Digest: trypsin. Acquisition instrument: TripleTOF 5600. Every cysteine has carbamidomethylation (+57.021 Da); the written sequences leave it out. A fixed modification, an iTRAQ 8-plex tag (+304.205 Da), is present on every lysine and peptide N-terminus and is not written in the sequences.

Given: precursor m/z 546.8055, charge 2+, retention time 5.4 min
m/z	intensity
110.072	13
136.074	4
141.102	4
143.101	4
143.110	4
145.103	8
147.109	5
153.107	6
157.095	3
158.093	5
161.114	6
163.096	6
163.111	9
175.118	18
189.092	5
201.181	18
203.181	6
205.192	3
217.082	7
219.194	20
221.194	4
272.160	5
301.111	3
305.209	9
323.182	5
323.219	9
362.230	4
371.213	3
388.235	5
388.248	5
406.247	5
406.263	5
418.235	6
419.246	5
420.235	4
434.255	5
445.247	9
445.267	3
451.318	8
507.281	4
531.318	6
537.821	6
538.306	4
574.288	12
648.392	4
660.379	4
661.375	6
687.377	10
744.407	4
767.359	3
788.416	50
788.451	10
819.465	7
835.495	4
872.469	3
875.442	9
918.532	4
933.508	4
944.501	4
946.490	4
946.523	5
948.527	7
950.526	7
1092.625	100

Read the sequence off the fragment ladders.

Precursor m/z = 546.8055, charge = 2+, neutral mass = 1091.596 Da.

y ions: C-terminus first, starting mass water plus a proton (19.018):
y1 175.118: +156.100 = R
y3 388.235: +213.117 = possibly G + R, or N + V
y4 445.247: +57.012 = G
y5 574.288: +129.041 = E
y6 687.377: +113.089 = L/I
Going from the last y ion to the whole peptide (MH+): 405.23 = T with the terminal +304.21

The b ions, taken from the N-terminus, build up from a proton (1.007):
b1 406.263: +405.256 = T with the terminal +304.21
b3 648.392: +242.129 = possibly E + L/I
b5 819.465: +171.073 = possibly G + N
b6 918.532: +99.067 = V
From the end of the b ladder to the whole peptide (MH+, less water): 156.06 = R

b 819.465 plus y 388.235 differs from the neutral mass plus two protons by 114.09 = N

Peptide match TIEGNVR; calc. mass 1091.624 Da. The mass differences alone cannot distinguish L from I.

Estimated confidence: 99%
Fragment ions:
175.118,y1
574.288,y5
687.377,y6
445.247,y4
819.465,b5
537.821,precursor-H2O^2
406.263,b1
388.235,y3
158.093,y1-NH3
648.392,b3
538.306,precursor-NH3^2
918.532,b6
371.213,y3-NH3